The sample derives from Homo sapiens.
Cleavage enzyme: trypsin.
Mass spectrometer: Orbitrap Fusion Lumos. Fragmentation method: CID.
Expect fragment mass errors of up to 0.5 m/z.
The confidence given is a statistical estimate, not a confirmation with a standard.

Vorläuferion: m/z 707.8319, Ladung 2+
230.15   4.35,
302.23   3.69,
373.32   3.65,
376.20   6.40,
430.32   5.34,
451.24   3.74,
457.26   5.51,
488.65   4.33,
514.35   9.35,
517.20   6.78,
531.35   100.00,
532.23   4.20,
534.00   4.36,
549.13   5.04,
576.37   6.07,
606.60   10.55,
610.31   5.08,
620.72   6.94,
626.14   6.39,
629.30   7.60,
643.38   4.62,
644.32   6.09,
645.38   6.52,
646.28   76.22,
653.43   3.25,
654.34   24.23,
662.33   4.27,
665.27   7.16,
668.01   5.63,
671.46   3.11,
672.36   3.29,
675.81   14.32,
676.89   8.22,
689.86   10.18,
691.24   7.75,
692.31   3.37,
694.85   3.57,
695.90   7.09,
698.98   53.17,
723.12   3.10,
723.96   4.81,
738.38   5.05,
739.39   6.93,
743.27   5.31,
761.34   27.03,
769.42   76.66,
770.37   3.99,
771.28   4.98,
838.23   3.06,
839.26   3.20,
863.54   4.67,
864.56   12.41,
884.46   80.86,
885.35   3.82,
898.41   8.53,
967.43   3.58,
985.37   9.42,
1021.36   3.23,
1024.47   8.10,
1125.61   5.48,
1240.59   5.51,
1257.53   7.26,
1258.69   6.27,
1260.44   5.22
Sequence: [+229.1629]-AESHN[+0.9840]DC[+57.0215]PVR (confident)
Modifications: a TMT 6/10/11-plex tag on the N-terminus, deamidation on N5 and carbamidomethylation on C7; Theoretical neutral mass: 1413.6510 Da; Explained intensity: 66%; Backbone bonds with an ion: 6 of 9; Protein match: Uridine phosphorylase 1 (UPP1, Q16831); Position in protein: 11-20; Observed mass: 1413.649 Da; Residues whose order the peaks leave open: A1-E2, C7-V9
Annotation:
230.15   4.35 (unassigned),
302.23   3.69 (unassigned),
373.32   3.65 (unassigned),
376.20   6.40 (unassigned),
430.32   5.34 (b2),
451.24   3.74 (unassigned),
457.26   5.51 (unassigned),
488.65   4.33 (unassigned),
514.35   9.35 (y4-NH3 or b7-NH3 2+),
517.20   6.78 (b3),
531.35   100.00 (y4),
532.23   4.20 (y4 iso1),
534.00   4.36 (unassigned),
549.13   5.04 (unassigned),
576.37   6.07 (unassigned),
606.60   10.55 (unassigned),
610.31   5.08 (unassigned),
620.72   6.94 (unassigned),
626.14   6.39 (unassigned),
629.30   7.60 (y5-NH3),
643.38   4.62 (unassigned),
644.32   6.09 (unassigned),
645.38   6.52 (unassigned),
646.28   76.22 (y5),
653.43   3.25 (unassigned),
654.34   24.23 (b4),
662.33   4.27 (unassigned),
665.27   7.16 (unassigned),
668.01   5.63 (unassigned),
671.46   3.11 (unassigned),
672.36   3.29 (unassigned),
675.81   14.32 (unassigned),
676.89   8.22 (unassigned),
689.86   10.18 (unassigned),
691.24   7.75 (unassigned),
692.31   3.37 (unassigned),
694.85   3.57 (unassigned),
695.90   7.09 (unassigned),
698.98   53.17 (p-H2O 2+),
723.12   3.10 (unassigned),
723.96   4.81 (unassigned),
738.38   5.05 (unassigned),
739.39   6.93 (unassigned),
743.27   5.31 (y6-H2O),
761.34   27.03 (y6),
769.42   76.66 (b5),
770.37   3.99 (b5 iso1),
771.28   4.98 (unassigned),
838.23   3.06 (unassigned),
839.26   3.20 (unassigned),
863.54   4.67 (unassigned),
864.56   12.41 (unassigned),
884.46   80.86 (b6),
885.35   3.82 (b6 iso1),
898.41   8.53 (y7),
967.43   3.58 (y8-H2O),
985.37   9.42 (y8),
1021.36   3.23 (unassigned),
1024.47   8.10 (unassigned),
1125.61   5.48 (unassigned),
1240.59   5.51 (b9),
1257.53   7.26 (unassigned),
1258.69   6.27 (unassigned),
1260.44   5.22 (unassigned)